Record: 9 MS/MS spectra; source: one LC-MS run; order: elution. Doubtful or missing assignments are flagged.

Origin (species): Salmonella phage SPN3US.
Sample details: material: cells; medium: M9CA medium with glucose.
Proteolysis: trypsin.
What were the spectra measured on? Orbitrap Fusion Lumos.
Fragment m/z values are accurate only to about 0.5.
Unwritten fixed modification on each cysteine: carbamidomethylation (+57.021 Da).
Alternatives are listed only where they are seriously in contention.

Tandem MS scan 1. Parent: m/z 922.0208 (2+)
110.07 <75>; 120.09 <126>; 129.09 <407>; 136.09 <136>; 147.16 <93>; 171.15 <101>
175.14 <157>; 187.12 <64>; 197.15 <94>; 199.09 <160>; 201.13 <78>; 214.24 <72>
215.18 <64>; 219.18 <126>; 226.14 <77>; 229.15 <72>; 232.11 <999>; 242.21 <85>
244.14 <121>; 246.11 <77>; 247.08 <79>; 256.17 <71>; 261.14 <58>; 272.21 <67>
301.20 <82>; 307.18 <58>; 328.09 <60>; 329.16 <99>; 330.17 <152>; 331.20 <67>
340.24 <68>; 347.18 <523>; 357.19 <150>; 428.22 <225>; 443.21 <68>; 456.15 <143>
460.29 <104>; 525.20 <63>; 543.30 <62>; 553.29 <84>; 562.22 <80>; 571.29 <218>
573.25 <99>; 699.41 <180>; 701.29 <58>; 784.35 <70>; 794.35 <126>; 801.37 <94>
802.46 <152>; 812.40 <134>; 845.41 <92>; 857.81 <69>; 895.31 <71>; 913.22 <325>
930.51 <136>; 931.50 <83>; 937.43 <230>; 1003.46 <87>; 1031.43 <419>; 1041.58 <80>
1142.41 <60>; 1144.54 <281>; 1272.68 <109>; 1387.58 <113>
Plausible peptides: {"KIDVDKLTQTQLIN(deam)GR": 0.99}
Molecular formula: C79H139N23O27
What each peak is: y2 at 232.11, y3 at 347.18, y9 at 1031.43, parent-H2O^2 at 913.22, y10 at 1144.54, a4 at 428.22, b5 at 571.29, b6 at 699.41, y1 at 175.14, y7 at 802.46, y3-NH3 at 330.17, b3 at 357.19, b4 at 456.15, y8 at 930.51, b7 at 812.40, b7-H2O at 794.35, y12 at 1387.58, y11 at 1272.68, y4 at 460.29, a3 or y3-H2O at 329.16, y5 at 573.25, y14^2 at 801.37, b2 at 242.21, b5-H2O at 553.29, y8 13C at 931.50, b9 at 1041.58, y7-H2O at 784.35, b3-NH3 at 340.24, y4-NH3 at 443.21, a5 at 543.30, y6 at 701.29

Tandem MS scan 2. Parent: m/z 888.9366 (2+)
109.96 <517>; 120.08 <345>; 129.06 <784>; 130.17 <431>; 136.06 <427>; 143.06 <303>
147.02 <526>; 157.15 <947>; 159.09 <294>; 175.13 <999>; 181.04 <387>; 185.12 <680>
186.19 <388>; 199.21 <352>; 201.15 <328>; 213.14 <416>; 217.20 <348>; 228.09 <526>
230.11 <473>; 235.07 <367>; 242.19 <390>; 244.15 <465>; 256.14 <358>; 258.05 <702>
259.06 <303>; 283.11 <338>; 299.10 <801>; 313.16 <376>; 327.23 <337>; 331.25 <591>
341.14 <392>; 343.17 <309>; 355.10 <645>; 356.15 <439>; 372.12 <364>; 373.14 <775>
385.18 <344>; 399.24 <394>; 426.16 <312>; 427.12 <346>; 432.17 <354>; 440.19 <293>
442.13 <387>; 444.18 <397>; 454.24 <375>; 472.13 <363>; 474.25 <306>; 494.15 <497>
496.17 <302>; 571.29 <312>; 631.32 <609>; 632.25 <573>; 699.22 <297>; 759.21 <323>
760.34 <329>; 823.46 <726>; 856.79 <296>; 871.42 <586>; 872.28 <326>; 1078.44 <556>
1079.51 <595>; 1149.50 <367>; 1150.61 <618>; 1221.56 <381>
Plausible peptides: {"AINE(me)DAAGNYIHYGVR": 0.85}
Molecular formula: C78H117N23O25
What each peak is: y1 at 175.13, a2 at 157.15, b3 at 299.10, b2 at 185.12, y5 at 631.32, y3 at 331.25, y9 at 1078.44, imm H at 109.96, y4 at 494.15, imm Y at 136.06, b4 at 442.13, y3-H2O at 313.16, y10 at 1149.50, y2-H2O at 256.14, b7 at 699.22

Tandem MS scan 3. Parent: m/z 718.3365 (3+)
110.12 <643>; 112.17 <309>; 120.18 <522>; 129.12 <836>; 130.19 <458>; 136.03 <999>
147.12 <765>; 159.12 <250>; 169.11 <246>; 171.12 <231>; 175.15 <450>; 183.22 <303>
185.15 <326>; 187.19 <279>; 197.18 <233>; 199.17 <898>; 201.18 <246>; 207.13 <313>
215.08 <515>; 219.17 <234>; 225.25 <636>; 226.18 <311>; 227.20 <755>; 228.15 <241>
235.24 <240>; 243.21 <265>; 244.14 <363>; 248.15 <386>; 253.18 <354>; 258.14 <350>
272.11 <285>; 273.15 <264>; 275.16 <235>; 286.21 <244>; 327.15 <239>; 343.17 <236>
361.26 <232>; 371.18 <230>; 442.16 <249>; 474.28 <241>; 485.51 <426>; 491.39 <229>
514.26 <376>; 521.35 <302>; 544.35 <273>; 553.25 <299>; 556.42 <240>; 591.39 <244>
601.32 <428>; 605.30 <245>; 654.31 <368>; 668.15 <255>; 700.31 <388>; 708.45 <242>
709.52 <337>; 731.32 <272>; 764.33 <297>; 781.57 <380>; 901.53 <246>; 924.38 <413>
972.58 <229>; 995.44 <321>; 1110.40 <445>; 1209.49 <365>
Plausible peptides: {"(+26)-YGENSHQQAAFYIEENVK": 0.35}
What each peak is: imm Y at 136.03, y1-H2O at 129.12, y1 at 147.12, imm H at 110.12, imm F at 120.18, b9^2 at 521.35, y6 at 731.32, y3-NH3 at 343.17, a2 at 219.17

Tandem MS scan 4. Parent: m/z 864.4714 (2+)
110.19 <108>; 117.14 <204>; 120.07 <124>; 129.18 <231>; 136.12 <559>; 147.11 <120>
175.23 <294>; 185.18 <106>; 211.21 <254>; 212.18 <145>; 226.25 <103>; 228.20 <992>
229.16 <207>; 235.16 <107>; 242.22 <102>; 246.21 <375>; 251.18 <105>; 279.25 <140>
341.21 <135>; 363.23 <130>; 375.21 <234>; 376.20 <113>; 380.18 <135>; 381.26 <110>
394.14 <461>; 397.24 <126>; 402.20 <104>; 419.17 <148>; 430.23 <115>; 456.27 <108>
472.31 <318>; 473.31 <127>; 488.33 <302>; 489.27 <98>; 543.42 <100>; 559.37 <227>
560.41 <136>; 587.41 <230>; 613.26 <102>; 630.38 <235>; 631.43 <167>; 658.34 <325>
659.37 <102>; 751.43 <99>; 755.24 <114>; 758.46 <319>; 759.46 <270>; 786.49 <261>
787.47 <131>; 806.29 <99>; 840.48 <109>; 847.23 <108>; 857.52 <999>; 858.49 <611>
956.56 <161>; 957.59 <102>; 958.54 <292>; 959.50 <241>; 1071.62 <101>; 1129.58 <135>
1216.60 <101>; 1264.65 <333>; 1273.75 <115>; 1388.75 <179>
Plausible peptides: {"VQLNGSGLTVQ(deam)ASPLSR": 0.70, "VQLN(deam)GSGLTVQASPLSR": 0.20}
The doubt is over which residue is modified.
What each peak is, taking the likeliest candidate: b2 at 228.20, y8 at 858.49, y4 at 472.31, y1 at 175.23, y7 at 759.46, b2-NH3 at 211.21, y9 at 959.50, y6 at 630.38, y3 at 375.21, y5 at 559.37, b3 at 341.21, y11 at 1129.58, y4 13C at 473.31, y13 at 1273.75, y8-H2O at 840.48, y12 at 1216.60, b8-H2O at 751.43

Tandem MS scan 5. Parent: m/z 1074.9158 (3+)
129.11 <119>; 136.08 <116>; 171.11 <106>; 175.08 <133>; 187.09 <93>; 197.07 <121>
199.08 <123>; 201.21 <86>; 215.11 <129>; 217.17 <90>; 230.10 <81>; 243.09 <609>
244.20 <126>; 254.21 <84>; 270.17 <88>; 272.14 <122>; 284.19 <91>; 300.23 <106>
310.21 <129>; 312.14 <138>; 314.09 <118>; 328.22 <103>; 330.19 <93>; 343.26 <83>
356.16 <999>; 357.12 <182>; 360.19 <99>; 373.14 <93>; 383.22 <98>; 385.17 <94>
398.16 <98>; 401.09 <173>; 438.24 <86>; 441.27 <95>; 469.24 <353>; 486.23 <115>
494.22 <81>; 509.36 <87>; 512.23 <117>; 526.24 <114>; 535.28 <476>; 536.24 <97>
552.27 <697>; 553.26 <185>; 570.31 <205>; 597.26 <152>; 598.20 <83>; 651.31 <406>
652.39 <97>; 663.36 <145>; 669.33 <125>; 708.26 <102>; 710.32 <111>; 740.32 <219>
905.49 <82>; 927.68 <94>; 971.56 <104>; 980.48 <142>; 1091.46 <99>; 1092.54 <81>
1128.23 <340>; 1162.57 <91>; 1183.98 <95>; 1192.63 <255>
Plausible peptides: {"(+26)-TDLITVAVEPTDSPVIAQALAGEEIKPGPHK": 0.45, "(+26)-TDLITVAVEPTDSPVIAQALAGEELKPGPHK": 0.45}
The sequence fits with Ile and with Leu.
What each peak is, taking the likeliest candidate: b3 at 356.16, b5-H2O at 552.27, b2 at 243.09, y5 at 535.28, b6-H2O at 651.31, b4 at 469.24, y22^2 at 1128.23, y23^2 at 1192.63, b7 at 740.32, b5 at 570.31, b5-H2O 13C at 553.26, b3 13C at 357.12, y6 at 663.36, a2 at 215.11, b6 at 669.33, y1-H2O at 129.11, y19^2 at 971.56, a3 at 328.22, y10 at 1091.46, y5 13C at 536.24, b6-H2O 13C at 652.39, a4 at 441.27, y11 at 1162.57, y2 at 284.19, y4 at 438.24, y8 at 905.49, y10 13C at 1092.54

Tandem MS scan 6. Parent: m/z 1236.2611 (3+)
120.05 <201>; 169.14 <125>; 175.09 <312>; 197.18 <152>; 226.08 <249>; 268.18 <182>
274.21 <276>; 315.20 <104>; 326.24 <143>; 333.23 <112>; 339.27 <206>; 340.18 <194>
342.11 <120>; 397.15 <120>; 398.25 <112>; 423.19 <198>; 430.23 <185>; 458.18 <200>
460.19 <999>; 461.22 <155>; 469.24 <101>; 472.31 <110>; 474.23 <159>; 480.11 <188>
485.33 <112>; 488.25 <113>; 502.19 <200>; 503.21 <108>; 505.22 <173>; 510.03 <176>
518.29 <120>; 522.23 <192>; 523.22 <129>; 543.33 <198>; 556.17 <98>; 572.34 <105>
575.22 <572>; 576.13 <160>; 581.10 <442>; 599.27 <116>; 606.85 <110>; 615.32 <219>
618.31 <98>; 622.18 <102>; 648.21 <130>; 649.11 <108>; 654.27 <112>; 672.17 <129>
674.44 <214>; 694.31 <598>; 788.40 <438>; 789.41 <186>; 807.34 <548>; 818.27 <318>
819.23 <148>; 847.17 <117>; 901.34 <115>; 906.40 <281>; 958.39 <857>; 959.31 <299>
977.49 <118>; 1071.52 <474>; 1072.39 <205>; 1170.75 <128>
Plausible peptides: {"GFDNACPISGFIPVAAFCGDPQNTVIGLNVN(deam)GEVR": 0.85}
Molecular formula: C162H248N44O52S2
What each peak is: y4 at 460.19, y9 at 958.39, y5 at 575.22, y10 at 1071.52, y7 at 788.40, y1 at 175.09, y9 13C at 959.31, y2 at 274.21, y6 at 674.44, y10 13C at 1072.39, imm F at 120.05, y7 13C at 789.41, b5 at 505.22, y5 13C at 576.13, y4 13C at 461.22, b6-NH3 at 648.21, y11 at 1170.75, y8 at 901.34

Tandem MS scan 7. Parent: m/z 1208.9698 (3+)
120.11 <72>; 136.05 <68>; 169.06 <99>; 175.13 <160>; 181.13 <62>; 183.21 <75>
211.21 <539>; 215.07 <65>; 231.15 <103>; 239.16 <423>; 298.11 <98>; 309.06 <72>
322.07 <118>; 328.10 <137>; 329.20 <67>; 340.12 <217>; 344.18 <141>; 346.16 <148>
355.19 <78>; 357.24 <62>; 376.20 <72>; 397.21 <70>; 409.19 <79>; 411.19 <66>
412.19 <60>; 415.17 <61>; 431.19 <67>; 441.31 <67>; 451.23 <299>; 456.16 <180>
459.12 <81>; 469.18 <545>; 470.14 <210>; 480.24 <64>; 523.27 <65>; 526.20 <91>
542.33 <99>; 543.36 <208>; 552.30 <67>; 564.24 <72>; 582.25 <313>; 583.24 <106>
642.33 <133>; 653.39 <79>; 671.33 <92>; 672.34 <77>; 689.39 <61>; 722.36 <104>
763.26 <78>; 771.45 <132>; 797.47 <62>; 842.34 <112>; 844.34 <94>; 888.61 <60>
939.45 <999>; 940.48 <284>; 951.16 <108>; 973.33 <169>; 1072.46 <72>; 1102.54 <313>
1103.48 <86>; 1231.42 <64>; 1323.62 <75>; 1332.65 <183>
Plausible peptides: {"(+26)-IVTEIFDEVAEAHLIQPTFITEYPAEVSPLAR": 0.90}
What each peak is: y9 at 939.45, b4 at 469.18, a2 at 211.21, b2 at 239.16, y10 at 1102.54, b5 at 582.25, b4-H2O at 451.23, y9 13C at 940.48, b3 at 340.12, b4 13C at 470.14, y5 at 543.36, y12 at 1332.65, y4 at 456.16, b8 at 973.33, y1 at 175.13, y6 at 642.33, y7 at 771.45, b3-H2O or y6^2 at 322.07, y8 at 842.34, y17-H2O^2 at 951.16, b5 13C at 583.24, b7 at 844.34, y5-NH3 at 526.20, y10 13C at 1103.48, b9 at 1072.46, b5-H2O at 564.24, imm Y at 136.05, y11 at 1231.42

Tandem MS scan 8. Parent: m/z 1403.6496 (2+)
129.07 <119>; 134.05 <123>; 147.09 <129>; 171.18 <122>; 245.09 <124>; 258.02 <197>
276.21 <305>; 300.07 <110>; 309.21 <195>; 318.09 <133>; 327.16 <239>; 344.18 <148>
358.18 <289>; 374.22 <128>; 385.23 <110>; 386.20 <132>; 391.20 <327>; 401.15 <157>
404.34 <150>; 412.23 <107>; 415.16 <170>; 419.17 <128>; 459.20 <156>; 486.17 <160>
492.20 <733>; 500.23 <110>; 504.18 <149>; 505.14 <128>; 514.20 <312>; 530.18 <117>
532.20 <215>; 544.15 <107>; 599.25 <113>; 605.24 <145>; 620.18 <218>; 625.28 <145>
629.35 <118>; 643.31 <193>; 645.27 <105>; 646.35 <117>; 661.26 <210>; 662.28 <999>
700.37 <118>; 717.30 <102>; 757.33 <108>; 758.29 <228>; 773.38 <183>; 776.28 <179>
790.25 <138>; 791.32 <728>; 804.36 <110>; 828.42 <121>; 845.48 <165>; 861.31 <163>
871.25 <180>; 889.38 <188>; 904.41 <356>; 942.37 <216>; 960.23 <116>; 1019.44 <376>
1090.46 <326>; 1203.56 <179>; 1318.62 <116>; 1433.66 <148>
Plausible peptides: no reliable match

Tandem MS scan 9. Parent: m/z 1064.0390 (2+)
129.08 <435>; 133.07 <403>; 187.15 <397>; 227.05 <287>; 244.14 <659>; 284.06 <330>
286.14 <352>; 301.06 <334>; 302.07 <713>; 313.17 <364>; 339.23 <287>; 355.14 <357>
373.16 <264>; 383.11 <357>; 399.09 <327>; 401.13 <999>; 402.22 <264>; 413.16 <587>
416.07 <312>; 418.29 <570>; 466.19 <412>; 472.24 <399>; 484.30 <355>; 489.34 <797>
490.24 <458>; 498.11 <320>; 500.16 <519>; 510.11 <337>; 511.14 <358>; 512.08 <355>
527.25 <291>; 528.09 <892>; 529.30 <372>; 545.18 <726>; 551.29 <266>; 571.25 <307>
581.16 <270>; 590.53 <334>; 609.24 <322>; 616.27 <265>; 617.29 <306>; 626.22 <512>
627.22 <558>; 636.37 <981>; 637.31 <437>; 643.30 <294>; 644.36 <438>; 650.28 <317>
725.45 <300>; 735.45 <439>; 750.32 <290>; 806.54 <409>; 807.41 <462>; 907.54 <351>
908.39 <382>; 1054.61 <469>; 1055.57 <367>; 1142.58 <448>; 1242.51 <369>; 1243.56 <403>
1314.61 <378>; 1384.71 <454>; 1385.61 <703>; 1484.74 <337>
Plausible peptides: {"DQN(deam)GEVVAATSFTAVFASALK": 0.95}
Molecular formula: C94H147N23O33
What each peak is: y6 at 636.37, y10^2 or b5-NH3 at 528.09, y5 at 489.34, b5 at 545.18, b2 at 244.14, y4 at 418.29, b6-NH3 at 627.22, b6-H2O at 626.22, y10 at 1054.61, y14 at 1384.71, y7 at 735.45, b6 at 644.36, y6 13C at 637.31, y1-H2O at 129.08, y8 at 806.54, y9 at 907.54, b4-NH3 at 399.09, b4 at 416.07, y11^2 at 571.25, b5-H2O at 527.25, b2-NH3 at 227.05, a6 at 616.27